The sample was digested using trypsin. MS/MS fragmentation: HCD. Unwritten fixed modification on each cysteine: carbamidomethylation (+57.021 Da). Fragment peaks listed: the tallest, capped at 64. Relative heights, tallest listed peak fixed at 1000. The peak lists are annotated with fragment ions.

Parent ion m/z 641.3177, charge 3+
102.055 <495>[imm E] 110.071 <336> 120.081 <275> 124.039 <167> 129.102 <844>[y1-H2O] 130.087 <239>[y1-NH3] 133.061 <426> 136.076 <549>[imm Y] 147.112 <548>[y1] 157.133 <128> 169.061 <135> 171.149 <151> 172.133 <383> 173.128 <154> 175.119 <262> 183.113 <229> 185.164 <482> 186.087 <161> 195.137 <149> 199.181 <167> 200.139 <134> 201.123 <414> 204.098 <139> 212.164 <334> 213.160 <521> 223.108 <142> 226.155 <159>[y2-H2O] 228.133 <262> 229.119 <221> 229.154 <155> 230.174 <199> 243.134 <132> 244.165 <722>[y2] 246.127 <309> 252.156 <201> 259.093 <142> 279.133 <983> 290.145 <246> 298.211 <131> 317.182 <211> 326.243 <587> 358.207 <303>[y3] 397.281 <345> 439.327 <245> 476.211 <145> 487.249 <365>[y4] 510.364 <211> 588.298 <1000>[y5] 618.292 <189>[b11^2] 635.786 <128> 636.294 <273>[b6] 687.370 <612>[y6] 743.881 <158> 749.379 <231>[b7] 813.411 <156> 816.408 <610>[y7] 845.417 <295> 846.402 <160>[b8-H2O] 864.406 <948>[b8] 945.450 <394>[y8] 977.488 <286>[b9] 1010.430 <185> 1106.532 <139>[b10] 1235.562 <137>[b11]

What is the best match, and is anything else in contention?
KYADGTIDIEEVTENPK 0.99

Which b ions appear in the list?
b6, b7, b8, b9, b10 and b11.

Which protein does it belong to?
Insulin-like growth factor 1 receptor (IGF1R, P08069), residues 672 to 688.